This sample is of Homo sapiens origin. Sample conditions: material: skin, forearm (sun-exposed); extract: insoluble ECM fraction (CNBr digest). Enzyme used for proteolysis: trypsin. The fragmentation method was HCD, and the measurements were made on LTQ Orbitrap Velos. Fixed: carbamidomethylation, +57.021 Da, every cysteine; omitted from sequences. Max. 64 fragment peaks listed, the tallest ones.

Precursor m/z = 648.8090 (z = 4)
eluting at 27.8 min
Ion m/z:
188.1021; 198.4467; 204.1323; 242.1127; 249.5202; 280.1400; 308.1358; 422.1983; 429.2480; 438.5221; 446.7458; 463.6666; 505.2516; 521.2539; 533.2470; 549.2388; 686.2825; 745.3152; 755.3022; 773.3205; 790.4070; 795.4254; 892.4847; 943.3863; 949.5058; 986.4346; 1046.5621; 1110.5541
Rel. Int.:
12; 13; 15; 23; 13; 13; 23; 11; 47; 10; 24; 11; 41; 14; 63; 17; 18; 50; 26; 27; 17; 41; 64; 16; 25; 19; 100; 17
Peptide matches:
- GDRGENGSP(ox)GAP(ox)GAPGHPGPP(ox)GPVGPAGK: 15%
- GDRGENGSP(ox)GAPGAP(ox)GHPGPP(ox)GPVGPAGK: 15%
The peaks do not settle the modification site.
Neutral mass: 2591.207 Da
Ion assignments (top candidate): {"y2+": 204.13, "y5+": 429.25, "y9+": 795.43, "y10+": 892.48, "y10++": 446.75, "y11+": 949.51, "y12+": 1046.56, "b7+": 686.28, "b8+": 773.32, "b10+": 943.39, "b8-H2O+": 755.30, "a8+": 745.32, "int P(ox)GA": 242.11, "int PGPP(ox)G": 422.20, "int P(ox)GAPGH": 533.25}